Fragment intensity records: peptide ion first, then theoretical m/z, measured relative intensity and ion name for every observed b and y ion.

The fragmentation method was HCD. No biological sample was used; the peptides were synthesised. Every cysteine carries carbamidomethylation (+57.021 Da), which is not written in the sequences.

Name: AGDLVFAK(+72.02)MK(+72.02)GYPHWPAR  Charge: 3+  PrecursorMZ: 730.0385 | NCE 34
129.066 = 10 "b2"
172.108 = 9 "y3^2"
175.119 = 32 "y1"
244.093 = 91 "b3"
246.156 = 6 "y2"
333.677 = 6 "y5^2"
343.209 = 80 "y3"
357.177 = 30 "b4"
382.204 = 8 "y6^2"
456.245 = 4 "b5"
492.246 = 3 "y8^2"
529.288 = 31 "y4"
592.304 = 8 "y9^2"
603.314 = 3 "b6"
603.315 = 3 "b10^2"
657.824 = 9 "y10^2"
666.347 = 12 "y5"
757.882 = 13 "y11^2"
763.400 = 100 "y6"
793.401 = 13 "y12^2"
866.935 = 14 "y13^2"
916.469 = 4 "y14^2"
926.463 = 15 "y7"
983.485 = 70 "y8"
1183.601 = 42 "y9"
1314.641 = 41 "y10"
1514.757 = 7 "y11"
1585.794 = 5 "y12"

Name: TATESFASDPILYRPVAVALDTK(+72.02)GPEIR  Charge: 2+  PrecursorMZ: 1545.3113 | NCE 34
175.119 = 8 "y1"
288.203 = 12 "y2"
490.214 = 1 "b5"
514.298 = 2 "y4"
571.320 = 3 "y5"
771.436 = 1 "y6"
872.484 = 37 "y7"
985.557 = 1 "y17^2"
987.511 = 2 "y8"
1090.625 = 100 "y19^2"
1100.595 = 1 "y9"
1171.632 = 2 "y10"
1341.737 = 2 "y12"
1344.224 = 3 "y24^2"
1537.858 = 10 "y14"

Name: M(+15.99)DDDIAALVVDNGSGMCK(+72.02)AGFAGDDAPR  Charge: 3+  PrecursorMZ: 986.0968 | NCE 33
175.119 = 11 "y1"
272.172 = 28 "y2"
343.209 = 34 "y3"
458.236 = 25 "y4"
573.263 = 6 "y5"
630.284 = 56 "y6"
701.321 = 45 "y7"
848.390 = 18 "y8"
905.411 = 100 "y9"
976.448 = 70 "y10"
1176.564 = 26 "y11"

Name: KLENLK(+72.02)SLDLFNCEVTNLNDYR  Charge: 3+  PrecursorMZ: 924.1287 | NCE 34
175.119 = 29 "y1"
338.182 = 100 "y2"
567.252 = 23 "y4"
794.379 = 35 "y6"
798.472 = 20 "b6"
885.504 = 10 "b7"
895.427 = 78 "y7"
994.495 = 34 "y8"
1113.615 = 45 "b9"
1123.538 = 15 "y9"
1226.699 = 22 "b10"

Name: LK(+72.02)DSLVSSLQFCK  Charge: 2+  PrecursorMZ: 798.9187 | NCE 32
147.113 = 18 "y1"
314.207 = 100 "b2"
408.229 = 1 "b7^2"
429.234 = 54 "b3"
516.266 = 26 "b4"
629.350 = 11 "b5"
728.419 = 6 "b6"
815.451 = 3 "b7"
869.419 = 4 "y7"
902.483 = 1 "b8"
1015.567 = 1 "b9"
1143.626 = 2 "b10"
1283.630 = 2 "y11"

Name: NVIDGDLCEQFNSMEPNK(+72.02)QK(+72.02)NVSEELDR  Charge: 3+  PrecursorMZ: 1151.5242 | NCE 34
175.119 = 58 "y1"
214.119 = 54 "b2"
290.146 = 22 "y2"
327.203 = 17 "b3"
403.230 = 25 "y3"
532.273 = 25 "y4"
614.278 = 10 "b6"
661.315 = 22 "y5"
727.362 = 10 "b7"
748.347 = 100 "y6"
847.416 = 32 "y7"
850.926 = 27 "y13^2"
961.458 = 75 "y8"
1161.575 = 61 "y9"
1289.633 = 39 "y10"
1489.749 = 11 "y11"
1700.845 = 41 "y13"

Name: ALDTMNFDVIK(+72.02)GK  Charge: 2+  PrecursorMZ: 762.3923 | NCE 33
147.113 = 25 "y1"
185.128 = 50 "b2"
204.134 = 47 "y2"
300.155 = 26 "b3"
401.203 = 24 "b4"
404.250 = 100 "y3"
517.334 = 46 "y4"
532.244 = 17 "b5"
612.818 = 3 "y10^2"
616.403 = 19 "y5"
670.332 = 21 "y11^2"
731.430 = 34 "y6"
793.355 = 5 "b7"
878.498 = 23 "y7"
992.541 = 32 "y8"
1007.450 = 3 "b9"
1123.582 = 15 "y9"
1224.629 = 86 "y10"
1339.656 = 6 "y11"

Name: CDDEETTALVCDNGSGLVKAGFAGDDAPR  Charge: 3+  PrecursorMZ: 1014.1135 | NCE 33
175.119 = 27 "y1"
272.172 = 31 "y2"
343.209 = 100 "y3"
458.236 = 60 "y4"
573.263 = 7 "y5"
630.284 = 29 "y6"
701.321 = 35 "y7"
848.390 = 16 "y8"
905.411 = 85 "y9"
976.448 = 71 "y10"

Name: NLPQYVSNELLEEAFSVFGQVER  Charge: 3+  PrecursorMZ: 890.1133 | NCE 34
175.119 = 26 "y1"
228.134 = 15 "b2"
266.148 = 1 "y4^2"
304.162 = 10 "y2"
325.187 = 5 "b3"
368.193 = 2 "y6^2"
403.230 = 12 "y3"
453.246 = 4 "b4"
531.289 = 12 "y4"
588.310 = 67 "y5"
616.309 = 10 "b5"
699.338 = 2 "y12^2"
715.377 = 23 "b6"
735.378 = 100 "y6"
802.409 = 4 "b7"
834.447 = 38 "y7"
916.452 = 3 "b8"
921.479 = 77 "y8"
1045.495 = 19 "b9"
1068.547 = 63 "y9"
1139.584 = 30 "y10"
1158.579 = 13 "b10"
1268.627 = 21 "y11"
1271.663 = 5 "b11"
1397.670 = 17 "y12"
1400.706 = 3 "b12"
1510.754 = 7 "y13"
1529.748 = 1 "b13"
1600.785 = 1 "b14"
1623.838 = 2 "y14"
1866.923 = 1 "y16"
1953.955 = 2 "y17"